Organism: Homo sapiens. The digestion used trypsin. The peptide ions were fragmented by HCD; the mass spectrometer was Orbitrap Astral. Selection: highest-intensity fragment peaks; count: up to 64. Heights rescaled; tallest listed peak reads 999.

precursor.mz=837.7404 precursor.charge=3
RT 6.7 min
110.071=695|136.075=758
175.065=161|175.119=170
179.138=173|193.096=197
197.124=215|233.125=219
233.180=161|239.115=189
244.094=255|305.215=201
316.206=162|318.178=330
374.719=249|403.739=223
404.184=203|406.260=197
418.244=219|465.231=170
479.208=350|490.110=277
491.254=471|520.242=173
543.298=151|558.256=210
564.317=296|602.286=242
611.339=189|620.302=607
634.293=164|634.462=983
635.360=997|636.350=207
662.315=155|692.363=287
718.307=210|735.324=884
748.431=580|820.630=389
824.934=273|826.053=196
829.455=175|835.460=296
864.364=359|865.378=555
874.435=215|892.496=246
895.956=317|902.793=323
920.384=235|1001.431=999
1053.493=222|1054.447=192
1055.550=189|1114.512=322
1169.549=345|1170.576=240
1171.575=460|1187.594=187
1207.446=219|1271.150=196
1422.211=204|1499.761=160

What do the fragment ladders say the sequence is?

For the precursor at m/z 837.7404 in charge state 3+, the neutral mass is 2510.199 Da.

In the y series, reading runs from the C-terminus and begins at water plus a proton (19.018):
y1 175.119: +156.101 = R
y ion 491.254: +316.135 = possibly C(+57.02) + R
y ion 620.302: +129.048 = E
y ion 735.324: +115.022 = D
y ion 864.364: +129.040 = E
y ion 1001.431: +137.067 = H
y ion 1114.512: +113.081 = L/I
From: last y ion; to: whole peptide (MH+); difference: 1396.69 = a gap that this step does not resolve

b ladder (N-terminus first), start = proton (1.007):
b2 564.317: +563.310 = possibly C(+57.02) + V, or M + Q, after taking off the terminal +304.21
b3 635.360: +71.043 = A
b4 748.431: +113.071 = L/I
b5 835.460: +87.029 = S
b6 892.496: +57.036 = G
b7 1055.550: +163.054 = Y
b8 1170.576: +115.026 = D

Given the precursor mass, the b ion at 1170.576 and the y ion at 1114.512 break bonds that are 227.13 apart: possibly A + R, or L/I + N, or Q + V

What the steps support is (563.310 Da)ALSGYD(227.13 Da)LHEDE(316.135 Da)R; they leave the rest open. L = Leu or Ile.

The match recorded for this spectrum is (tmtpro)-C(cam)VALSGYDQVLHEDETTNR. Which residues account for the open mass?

- (tmtpro)-C(cam)V: calculated 563.306, observed 563.310
- QV: calculated 227.127, observed 227.13
- TTN: calculated 316.138, observed 316.135
Whole peptide: calculated 2510.203 Da, measured 2510.199.

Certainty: 0.99
Marked peaks: 110.071 = imm H, 136.075 = imm Y, 175.119 = y1, 244.094 = int DQ, 305.215 = tag ion, 491.254 = y4, 564.317 = b2, 602.286 = y5-H2O, 620.302 = y5, 635.360 = b3, 662.315 = y11-H2O^2, 718.307 = y6-NH3, 735.324 = y6, 748.431 = b4, 835.460 = b5, 864.364 = y7, 892.496 = b6, 1001.431 = y8, 1055.550 = b7, 1114.512 = y9, 1170.576 = b8